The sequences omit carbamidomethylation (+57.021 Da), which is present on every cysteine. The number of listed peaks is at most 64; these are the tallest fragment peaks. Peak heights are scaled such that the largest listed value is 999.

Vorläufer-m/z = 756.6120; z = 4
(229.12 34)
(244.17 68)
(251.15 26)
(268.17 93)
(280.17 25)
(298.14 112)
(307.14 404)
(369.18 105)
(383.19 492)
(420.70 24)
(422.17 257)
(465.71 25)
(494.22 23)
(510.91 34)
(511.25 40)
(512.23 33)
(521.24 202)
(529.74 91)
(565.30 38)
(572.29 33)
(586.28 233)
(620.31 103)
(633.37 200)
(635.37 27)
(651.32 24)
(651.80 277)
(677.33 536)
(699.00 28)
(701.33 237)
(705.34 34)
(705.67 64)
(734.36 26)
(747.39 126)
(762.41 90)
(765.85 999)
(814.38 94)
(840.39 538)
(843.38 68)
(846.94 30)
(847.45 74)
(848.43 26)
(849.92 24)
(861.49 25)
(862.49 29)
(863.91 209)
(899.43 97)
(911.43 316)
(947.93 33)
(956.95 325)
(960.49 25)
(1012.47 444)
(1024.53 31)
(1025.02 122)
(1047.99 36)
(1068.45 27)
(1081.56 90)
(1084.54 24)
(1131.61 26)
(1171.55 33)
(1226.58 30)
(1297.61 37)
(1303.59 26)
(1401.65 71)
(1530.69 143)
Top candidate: RFDETGHSQIMVEPVADVTAYGVVDCK [99%]
Mods: only the fixed ones; Molecular formula: C130H203N35O44S2; Protein match: UTP--glucose-1-phosphate uridylyltransferase (galU, P0AEP5)
Peak identities: y2+ 307.14 | y3+ 422.17 | y4+ 521.24 | y5+ 620.31 | y6+ 677.33 | y7+ 840.39 | y7++ 420.70 | y8+ 911.43 | y9+ 1012.47 | y11+ 1226.58 | y12+ 1297.61 | b7+ 843.38 | b8++ 465.71 | b9++ 529.74 | b10+ 1171.55 | b10++ 586.28 | b11++ 651.80 | b12+ 1401.65 | b12++ 701.33 | b13+ 1530.69 | b13++ 765.85 | b13+++ 510.91 | b14++ 814.38 | b15++ 863.91 | b16++ 899.43 | b17++ 956.95 | b17-H2O++ 947.93 | b19-H2O++ 1047.99 | int(VE) 229.12 | int(PVA) 268.17 | int(PVAD) 383.19 | b13+++ 13C 511.25

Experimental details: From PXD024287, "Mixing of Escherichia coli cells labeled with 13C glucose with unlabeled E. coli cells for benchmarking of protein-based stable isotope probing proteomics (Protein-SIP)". The sample was prepared from Escherichia coli. The digestion used trypsin. Fragmentation: HCD; instrument: Q Exactive Plus.